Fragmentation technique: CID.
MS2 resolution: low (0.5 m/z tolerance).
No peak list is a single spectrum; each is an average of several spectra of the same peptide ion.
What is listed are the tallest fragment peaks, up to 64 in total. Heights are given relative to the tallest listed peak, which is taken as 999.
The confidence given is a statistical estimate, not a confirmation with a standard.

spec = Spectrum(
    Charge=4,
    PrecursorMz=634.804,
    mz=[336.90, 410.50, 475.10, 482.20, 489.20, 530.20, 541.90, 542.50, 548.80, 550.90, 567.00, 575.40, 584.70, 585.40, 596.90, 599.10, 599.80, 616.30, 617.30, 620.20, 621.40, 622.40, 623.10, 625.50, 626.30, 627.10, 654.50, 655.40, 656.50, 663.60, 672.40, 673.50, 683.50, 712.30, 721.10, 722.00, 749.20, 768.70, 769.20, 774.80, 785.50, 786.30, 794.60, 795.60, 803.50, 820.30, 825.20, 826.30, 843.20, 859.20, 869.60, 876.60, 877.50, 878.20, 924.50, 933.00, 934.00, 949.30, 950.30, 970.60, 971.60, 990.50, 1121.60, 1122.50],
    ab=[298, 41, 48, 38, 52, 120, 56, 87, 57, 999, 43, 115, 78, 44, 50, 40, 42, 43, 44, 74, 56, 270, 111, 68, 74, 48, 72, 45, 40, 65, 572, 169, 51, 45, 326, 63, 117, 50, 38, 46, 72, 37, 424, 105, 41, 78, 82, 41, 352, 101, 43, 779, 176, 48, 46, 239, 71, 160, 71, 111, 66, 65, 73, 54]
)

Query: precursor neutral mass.
Subtract 1.00728 from the m/z and multiply the result by 4: 2535.187 Da.

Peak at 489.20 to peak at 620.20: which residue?
A difference of 131.00 is observed; it matches methionine (M), residue mass 131.04.

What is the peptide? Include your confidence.
SQC(+57.02)IMEAEFDEKPADLPSLVEK (99%)

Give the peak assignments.
  575.40 y5+
  672.40 y6+ +P
  336.90 y6++
  794.60 y14++
  530.20 y14+++
  859.20 y15++ +E
  489.20 b4+
  620.20 b5+ +M
  749.20 b6+ +E
  820.30 b7+ +A
  949.30 b8+ +E
  876.60 b15++
  933.00 b16++ +L
  721.10 y13++ or y19+++
  673.50 y6+ iso1
  950.30 b8+ iso1

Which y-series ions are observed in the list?
y5, y6, y14 and y15.

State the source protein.
Albumin (ALB, P19121), residues 315 to 336.

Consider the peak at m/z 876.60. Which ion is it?
That's b15++ at m/z 876.60, in other words the first 15 residues (SQCIMEAEFDEKPAD), charge 2+.